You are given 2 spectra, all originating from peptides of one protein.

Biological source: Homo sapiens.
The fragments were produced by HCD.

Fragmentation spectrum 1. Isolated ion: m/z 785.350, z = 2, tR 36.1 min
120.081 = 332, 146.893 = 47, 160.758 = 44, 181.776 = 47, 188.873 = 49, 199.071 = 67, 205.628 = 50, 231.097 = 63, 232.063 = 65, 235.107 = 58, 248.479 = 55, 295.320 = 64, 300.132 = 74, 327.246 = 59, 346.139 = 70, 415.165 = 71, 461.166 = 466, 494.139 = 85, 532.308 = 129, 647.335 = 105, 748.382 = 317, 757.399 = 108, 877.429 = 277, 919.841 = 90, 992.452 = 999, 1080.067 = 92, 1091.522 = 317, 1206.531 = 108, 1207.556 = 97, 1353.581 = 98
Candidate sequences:
1. ESFDVDETDSGAGLK | high
Labelled peaks: y10 = 992.45; b4-18 = 461.17; imm(F) = 120.08; y8 = 748.38; y11 = 1091.52; y9 = 877.43; y6 = 532.31; y7 = 647.34; b3-18 = 346.14; b2-18 = 199.07; int. ET = 231.10; int. SF = 235.11

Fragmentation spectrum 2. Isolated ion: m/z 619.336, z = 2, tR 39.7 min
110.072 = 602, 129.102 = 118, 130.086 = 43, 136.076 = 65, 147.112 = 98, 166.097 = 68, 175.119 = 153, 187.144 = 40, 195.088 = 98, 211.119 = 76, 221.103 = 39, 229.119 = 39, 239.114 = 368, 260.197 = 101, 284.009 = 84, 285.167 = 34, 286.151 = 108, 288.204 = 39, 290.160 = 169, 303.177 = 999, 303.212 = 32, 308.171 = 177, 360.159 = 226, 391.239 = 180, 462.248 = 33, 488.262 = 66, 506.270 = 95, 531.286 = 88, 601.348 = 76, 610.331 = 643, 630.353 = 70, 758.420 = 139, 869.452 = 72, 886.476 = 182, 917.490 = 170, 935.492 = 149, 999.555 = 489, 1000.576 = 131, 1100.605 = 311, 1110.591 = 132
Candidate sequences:
1. HTLQQVLDQR | high
Labelled peaks: y2 = 303.18; precursor-18^2+ = 610.33; imm(H) = 110.07; y8 = 999.56; b2 = 239.11; y9 = 1100.61; y7 = 886.48; b8-18 = 917.49; y1 = 175.12; b8 = 935.49; y6 = 758.42; y2-17 = 286.15; y4 = 531.29; a2 = 211.12; y7-17 = 869.45; y5 = 630.35; b2-18 = 221.10; int. LD = 229.12; y2-18 = 285.17; b4-18 = 462.25

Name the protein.
DNA fragmentation factor subunit alpha (DFFA, O00273).

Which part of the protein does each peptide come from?
ESFDVDETDSGAGLK (109-123), HTLQQVLDQR (173-182).

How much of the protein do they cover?
25 of 331 amino acid residues (8%).